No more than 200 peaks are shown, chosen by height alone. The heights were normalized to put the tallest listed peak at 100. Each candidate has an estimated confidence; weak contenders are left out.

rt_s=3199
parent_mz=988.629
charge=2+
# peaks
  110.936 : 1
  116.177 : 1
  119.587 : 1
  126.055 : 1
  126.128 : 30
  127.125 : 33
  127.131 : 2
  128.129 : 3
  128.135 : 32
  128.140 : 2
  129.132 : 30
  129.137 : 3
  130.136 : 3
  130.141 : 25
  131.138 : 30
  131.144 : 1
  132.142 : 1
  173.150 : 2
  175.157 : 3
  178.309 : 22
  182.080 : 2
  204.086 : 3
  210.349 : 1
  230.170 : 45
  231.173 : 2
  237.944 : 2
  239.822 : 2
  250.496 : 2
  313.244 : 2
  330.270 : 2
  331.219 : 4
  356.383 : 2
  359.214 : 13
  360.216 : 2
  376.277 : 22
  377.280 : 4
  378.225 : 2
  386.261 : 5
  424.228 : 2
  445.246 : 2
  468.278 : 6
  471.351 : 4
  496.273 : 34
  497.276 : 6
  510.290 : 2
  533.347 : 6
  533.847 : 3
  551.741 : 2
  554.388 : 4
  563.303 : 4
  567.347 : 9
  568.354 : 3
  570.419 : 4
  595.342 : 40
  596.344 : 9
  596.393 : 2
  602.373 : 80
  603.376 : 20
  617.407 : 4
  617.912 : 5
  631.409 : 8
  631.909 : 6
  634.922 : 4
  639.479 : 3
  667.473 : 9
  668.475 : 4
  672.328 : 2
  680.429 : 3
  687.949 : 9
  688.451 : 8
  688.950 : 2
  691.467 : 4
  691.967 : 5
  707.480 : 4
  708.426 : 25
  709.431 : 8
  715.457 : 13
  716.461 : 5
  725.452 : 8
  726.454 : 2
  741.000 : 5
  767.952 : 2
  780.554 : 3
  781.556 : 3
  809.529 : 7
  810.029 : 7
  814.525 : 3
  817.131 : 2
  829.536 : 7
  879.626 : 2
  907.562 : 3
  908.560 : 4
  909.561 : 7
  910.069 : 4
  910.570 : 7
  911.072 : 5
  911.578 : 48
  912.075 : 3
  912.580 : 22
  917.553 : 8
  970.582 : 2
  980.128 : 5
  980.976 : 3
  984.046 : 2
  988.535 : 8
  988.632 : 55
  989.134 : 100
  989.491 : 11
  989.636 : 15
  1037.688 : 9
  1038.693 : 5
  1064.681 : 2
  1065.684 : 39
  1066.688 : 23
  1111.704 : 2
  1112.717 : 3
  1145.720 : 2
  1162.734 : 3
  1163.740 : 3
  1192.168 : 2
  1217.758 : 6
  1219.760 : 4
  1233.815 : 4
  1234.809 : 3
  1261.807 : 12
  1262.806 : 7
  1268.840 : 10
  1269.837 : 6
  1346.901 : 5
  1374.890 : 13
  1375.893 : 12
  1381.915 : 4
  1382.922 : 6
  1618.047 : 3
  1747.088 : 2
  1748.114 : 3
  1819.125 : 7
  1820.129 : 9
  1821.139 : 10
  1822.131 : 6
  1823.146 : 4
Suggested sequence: (tmt)-EHVIK(tmt)PVIPEK(tmt) 0.99
Chemical formula: C84[13C]12H161N18[15N]3O22 | Bond coverage: 9 of 10 | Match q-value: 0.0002 | Observed mass: 1975.243 Da
Ion assignments:
reporter ion: 126.128
reporter ion: 127.125
reporter ion: 127.131
reporter ion: 128.129
reporter ion: 128.135
reporter ion: 128.140
reporter ion: 129.132
reporter ion: 129.137
reporter ion: 130.136
reporter ion: 130.141
reporter ion: 131.138
reporter ion: 131.144
reporter ion M+1: 132.142
tag ion: 230.170
tag ion M+1: 231.173
a1+: 331.219
b1+: 359.214
b1+ M+1: 360.216
y1+: 376.277
y1+ M+1: 377.280
a2+: 468.278
int IK(tmt): 471.351
b2+: 496.273
b2+ M+1: 497.276
b5++: 533.347
b5++ M+1: 533.847
int K(tmt)PV: 554.388
a3+: 567.347
a3+ M+1: 568.354
int VIK(tmt): 570.419
b3+: 595.342
b3+ M+1: 596.344
y3+: 602.373
y3+ M+1: 603.376
b7++: 631.409
b7++ M+1: 631.909
y7++: 634.922
int VIK(tmt)P: 667.473
int VIK(tmt)P M+1: 668.475
a4+: 680.429
b8++: 687.949
b8++ M+1: 688.451
b8++ M+2: 688.950
y8++: 691.467
y8++ M+1: 691.967
int HVIK(tmt): 707.480
b4+: 708.426
b4+ M+1: 709.431
y4+: 715.457
y4+ M+1: 716.461
y9++: 741.000
y10++: 809.529
y10++ M+1: 810.029
y5+: 814.525
y6+: 911.578
y6+ M+1: 912.580
precursor++: 988.632
precursor++ M+1: 989.134
precursor++ M+2: 989.636
a5+: 1037.688
a5+ M+1: 1038.693
b5+: 1065.684
b5+ M+1: 1066.688
b6-NH3+: 1145.720
b6+: 1162.734
b6+ M+1: 1163.740
a7+: 1233.815
a7+ M+1: 1234.809
b7+: 1261.807
b7+ M+1: 1262.806
y7+: 1268.840
y7+ M+1: 1269.837
a8+: 1346.901
b8+: 1374.890
b8+ M+1: 1375.893
y8+: 1381.915
y8+ M+1: 1382.922
y10+: 1618.047

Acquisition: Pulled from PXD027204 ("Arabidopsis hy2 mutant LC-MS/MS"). The sample analysed here came from Arabidopsis thaliana. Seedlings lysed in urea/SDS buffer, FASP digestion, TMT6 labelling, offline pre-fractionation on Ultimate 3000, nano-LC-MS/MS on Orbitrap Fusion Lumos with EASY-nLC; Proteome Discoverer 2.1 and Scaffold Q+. The sample: strain: Col-4; material: seedlings; genotype: wild type; medium: half-strength Murashige and Skoog, 1% sucrose, agar; fraction: 5. Cleavage enzyme: trypsin. Spectra were acquired by HCD fragmentation; the instrument was Orbitrap Fusion Lumos.